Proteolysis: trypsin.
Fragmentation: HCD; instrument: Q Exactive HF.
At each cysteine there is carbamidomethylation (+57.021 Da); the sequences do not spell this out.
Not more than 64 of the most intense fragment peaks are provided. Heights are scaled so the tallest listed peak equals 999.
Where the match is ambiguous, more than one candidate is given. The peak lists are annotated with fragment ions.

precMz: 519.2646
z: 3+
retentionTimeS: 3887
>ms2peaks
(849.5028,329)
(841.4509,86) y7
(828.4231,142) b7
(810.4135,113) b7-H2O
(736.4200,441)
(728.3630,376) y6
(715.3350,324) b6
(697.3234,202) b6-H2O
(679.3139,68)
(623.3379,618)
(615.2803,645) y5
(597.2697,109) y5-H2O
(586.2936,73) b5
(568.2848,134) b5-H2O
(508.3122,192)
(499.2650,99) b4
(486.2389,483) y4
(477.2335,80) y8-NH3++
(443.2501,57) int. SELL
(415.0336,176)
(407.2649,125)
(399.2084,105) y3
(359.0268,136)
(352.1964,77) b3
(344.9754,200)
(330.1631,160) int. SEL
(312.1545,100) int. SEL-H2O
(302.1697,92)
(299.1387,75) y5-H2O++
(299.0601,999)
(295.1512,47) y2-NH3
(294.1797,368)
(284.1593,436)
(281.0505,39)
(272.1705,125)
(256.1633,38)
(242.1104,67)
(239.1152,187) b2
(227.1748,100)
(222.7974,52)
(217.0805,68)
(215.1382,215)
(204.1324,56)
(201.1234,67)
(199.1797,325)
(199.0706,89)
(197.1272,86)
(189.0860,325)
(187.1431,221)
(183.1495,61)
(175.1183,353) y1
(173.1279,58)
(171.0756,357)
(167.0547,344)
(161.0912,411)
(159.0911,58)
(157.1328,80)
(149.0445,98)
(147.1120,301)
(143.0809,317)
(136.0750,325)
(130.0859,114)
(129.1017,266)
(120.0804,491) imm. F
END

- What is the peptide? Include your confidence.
    HTLFSELLESSHR - 99%